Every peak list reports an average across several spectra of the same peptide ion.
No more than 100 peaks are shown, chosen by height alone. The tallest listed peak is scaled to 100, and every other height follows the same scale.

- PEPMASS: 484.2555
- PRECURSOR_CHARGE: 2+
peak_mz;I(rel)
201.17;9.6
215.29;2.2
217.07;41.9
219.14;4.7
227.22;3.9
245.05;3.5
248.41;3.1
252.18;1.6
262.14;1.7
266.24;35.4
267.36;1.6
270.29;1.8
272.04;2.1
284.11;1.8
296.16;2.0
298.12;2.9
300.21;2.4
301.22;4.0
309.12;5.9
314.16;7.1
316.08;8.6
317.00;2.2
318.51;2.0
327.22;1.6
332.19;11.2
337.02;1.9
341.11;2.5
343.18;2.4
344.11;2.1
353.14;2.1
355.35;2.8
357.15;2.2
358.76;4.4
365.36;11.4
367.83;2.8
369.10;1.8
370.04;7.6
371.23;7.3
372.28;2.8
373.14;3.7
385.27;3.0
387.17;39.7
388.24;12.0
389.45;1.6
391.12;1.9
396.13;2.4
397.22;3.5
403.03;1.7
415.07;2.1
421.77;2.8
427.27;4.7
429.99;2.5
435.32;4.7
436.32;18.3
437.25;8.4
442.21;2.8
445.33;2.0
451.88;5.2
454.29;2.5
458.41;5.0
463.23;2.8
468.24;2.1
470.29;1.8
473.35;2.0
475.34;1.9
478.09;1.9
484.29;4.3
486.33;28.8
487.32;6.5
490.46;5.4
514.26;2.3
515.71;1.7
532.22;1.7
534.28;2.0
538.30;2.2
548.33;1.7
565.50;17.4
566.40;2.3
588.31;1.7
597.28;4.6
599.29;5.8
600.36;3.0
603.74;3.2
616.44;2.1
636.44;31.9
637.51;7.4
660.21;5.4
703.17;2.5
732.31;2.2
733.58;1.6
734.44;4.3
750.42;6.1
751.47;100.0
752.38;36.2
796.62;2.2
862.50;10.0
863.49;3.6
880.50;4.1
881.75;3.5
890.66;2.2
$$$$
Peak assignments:
b2 217.07
y2 266.24
b3-H2O 314.16
b3 332.19
y3 365.36
b4-H2O 385.27
y4 436.32
b5-H2O 514.26
y5 565.50
y5 13C 566.40
y6 636.44
y6 13C 637.51
y7-NH3 734.44
y7 751.47
y7 13C 752.38
y8-H2O 862.50
y8 880.50
Best hit: SEDAEAVL(+6.02)K
Confidence: confident
Competing matches: -
PTMs: a heavy SILAC label on L8 | Protein: Chaperedoxin (cnoX, P77395) | Taxon: Escherichia coli | Order not shown by the fragments: L8-K9

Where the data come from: Source organism: Escherichia coli. These are HCD spectra. Expect fragment mass errors of up to 0.5 m/z.